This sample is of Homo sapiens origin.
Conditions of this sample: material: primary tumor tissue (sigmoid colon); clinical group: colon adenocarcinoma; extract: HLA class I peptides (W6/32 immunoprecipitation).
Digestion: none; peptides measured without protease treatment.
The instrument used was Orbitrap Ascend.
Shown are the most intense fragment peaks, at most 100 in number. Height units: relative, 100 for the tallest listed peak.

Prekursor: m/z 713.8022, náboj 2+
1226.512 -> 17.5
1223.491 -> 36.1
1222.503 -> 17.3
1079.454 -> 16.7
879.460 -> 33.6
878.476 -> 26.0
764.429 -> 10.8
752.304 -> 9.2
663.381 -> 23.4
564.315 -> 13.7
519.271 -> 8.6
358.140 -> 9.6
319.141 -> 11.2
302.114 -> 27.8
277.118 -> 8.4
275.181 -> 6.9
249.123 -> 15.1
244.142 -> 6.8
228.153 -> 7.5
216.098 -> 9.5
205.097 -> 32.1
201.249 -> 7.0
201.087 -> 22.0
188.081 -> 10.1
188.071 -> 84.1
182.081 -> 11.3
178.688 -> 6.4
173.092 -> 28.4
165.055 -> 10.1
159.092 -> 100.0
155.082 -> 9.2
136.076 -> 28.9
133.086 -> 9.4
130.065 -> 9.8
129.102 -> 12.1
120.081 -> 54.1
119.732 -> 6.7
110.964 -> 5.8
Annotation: {"205.10": "y1 +W", "319.14": "y2 +N", "1079.45": "y8", "1226.51": "y9 +F", "201.09": "b2 +AE", "1222.50": "b10", "302.11": "y2-NH3", "173.09": "a2", "249.12": "int. EF-CO", "277.12": "int. EF", "120.08": "imm F", "159.09": "imm W"}
Candidates: {"AEFEEKMNENW": "90%"}
Mods: none; Formula: C62H87N15O22S; Share of listed intensity explained: 46%; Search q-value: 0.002; Neutral mass: 1425.590 Da; Order taken from the database: A1-E2, E4-E9